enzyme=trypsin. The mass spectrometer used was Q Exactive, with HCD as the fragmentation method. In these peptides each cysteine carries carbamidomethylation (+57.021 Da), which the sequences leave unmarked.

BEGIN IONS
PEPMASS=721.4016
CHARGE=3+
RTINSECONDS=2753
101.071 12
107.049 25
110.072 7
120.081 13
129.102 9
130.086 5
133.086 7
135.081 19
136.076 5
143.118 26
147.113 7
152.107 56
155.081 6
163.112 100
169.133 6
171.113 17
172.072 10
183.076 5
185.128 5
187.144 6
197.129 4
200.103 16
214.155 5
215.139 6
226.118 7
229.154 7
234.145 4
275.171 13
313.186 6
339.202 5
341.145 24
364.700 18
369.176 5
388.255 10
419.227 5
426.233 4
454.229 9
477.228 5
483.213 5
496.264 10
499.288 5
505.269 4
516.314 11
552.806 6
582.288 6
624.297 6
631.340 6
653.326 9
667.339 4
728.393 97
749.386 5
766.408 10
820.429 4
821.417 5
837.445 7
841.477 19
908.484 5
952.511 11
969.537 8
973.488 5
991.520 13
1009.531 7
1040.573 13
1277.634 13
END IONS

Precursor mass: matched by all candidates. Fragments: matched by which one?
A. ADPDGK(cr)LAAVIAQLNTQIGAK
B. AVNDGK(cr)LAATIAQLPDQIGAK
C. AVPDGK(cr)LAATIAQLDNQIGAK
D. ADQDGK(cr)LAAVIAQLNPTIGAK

Option B.

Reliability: high
Assigned peaks: 101.071 (Imm-Q), 129.102 (y1-H2O), 130.086 (y1-NH3), 143.118 (a2), 147.113 (y1), 171.113 (b2), 185.128 (LA internal), 187.144 (TI-CO internal), 197.129 (TI-H2O internal), 200.103 (AQ internal), 215.139 (TI internal), 275.171 (y3), 313.186 (IAQ internal), 339.202 (QLP internal), 341.145 (PDQ internal), 364.700 (y7++), 369.176 (DGK(cr) internal), 388.255 (y4), 419.227 (b8++), 454.229 (QLPD internal), 496.264 (b10-H2O++), 499.288 (y5-NH3), 505.269 (b10++), 516.314 (y5), 552.806 (b11-H2O++), 582.288 (PDQIGA internal), 631.340 (y6), 653.326 (b6), 728.393 (y7), 749.386 (b7-NH3), 766.408 (b7), 837.445 (b8), 841.477 (y8), 908.484 (b9), 952.511 (y9-NH3), 969.537 (y9), 991.520 (b10-H2O), 1009.531 (b10), 1040.573 (y10)